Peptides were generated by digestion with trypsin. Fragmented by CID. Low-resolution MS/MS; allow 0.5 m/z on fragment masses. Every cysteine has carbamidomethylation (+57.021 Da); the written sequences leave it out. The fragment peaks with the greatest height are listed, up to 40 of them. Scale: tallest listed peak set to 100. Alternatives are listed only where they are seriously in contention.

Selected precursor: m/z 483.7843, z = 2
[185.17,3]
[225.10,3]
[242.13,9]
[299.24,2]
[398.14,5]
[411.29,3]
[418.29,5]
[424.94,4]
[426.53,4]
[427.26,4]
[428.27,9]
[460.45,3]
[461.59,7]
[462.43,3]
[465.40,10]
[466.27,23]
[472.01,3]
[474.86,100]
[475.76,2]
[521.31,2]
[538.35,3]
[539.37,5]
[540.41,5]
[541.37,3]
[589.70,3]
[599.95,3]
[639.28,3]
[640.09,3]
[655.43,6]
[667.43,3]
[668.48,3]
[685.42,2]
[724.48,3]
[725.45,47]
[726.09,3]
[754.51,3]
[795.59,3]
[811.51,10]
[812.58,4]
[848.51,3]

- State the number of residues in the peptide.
  Peptide length = 8 residues.

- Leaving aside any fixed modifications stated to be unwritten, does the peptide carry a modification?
  Yes. Modification list: a heavy SILAC label on R8.

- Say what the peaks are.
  [(185.17, "y1 +R[Label:13C(6)15N(4)]"), (725.45, "y6"), (242.13, "b2 +LQ"), (299.24, "b3 +G"), (428.27, "b4 +E"), (225.10, "b2-NH3"), (538.35, "b5-H2O"), (754.51, "a7"), (474.86, "precursor-H2O²⁺")]

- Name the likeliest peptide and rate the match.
  LQGEQLLR[Label:13C(6)15N(4)] 0.99

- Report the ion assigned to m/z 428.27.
  m/z 428.27 is due to b4, that is, the first 4 residues (LQGE), charge 1+.

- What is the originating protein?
  Capsular polysaccharide synthesis enzyme CapF (capF, A0A0H3KDF0), residues 108 to 115.

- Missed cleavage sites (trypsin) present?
  It has none.